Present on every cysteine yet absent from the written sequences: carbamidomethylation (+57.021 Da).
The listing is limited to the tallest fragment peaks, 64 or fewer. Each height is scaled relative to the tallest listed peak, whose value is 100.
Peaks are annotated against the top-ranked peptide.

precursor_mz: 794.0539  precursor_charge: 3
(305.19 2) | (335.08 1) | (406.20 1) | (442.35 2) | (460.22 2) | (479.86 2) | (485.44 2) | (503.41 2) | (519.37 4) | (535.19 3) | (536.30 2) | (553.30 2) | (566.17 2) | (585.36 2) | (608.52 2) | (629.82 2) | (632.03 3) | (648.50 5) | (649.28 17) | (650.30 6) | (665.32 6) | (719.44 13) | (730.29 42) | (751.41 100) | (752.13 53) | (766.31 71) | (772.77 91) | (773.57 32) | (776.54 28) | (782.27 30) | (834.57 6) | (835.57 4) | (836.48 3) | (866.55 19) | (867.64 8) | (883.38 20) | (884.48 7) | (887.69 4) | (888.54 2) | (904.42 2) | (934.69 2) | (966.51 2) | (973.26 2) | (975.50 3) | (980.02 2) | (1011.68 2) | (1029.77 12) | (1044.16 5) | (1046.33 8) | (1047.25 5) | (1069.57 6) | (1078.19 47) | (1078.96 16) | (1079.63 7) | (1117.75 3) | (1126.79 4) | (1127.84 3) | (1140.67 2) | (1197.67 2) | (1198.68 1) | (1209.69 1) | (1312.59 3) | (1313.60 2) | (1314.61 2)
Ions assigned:
ion	m/z
y6	649.28
y8	883.38
y9	1011.68
y11	1197.67
y19 2+	887.69
y23 2+	1029.77
y24 2+	1078.19
y24 3+	719.44
y25 2+	1126.79
y25 3+	751.41
b16	1312.59
b20 2+	866.55
b24 2+	1044.16
b3-H2O	305.19
y6 iso1	650.30
y8 iso1	884.48
y11 iso1	1198.68
b16 iso1	1313.60
Hits:
#1 KPPGGGLGGGGGM[Oxidation]GSEGKPHPGSNFK, strong
Calculated monoisotopic mass: 2379.1390 Da
Precursor error: +0.4 ppm
Share of listed intensity explained: 35%
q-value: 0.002
Measured neutral mass: 2379.140 Da
Residues whose order the peaks leave open: G4-L7, G8-S15, P19-H20, P21-N24, F25-K26

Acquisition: Organism: Arabidopsis thaliana. The proteins underwent trypsin digestion. The measurements were made on LTQ Orbitrap Velos. Fragment tolerance: 0.5 m/z.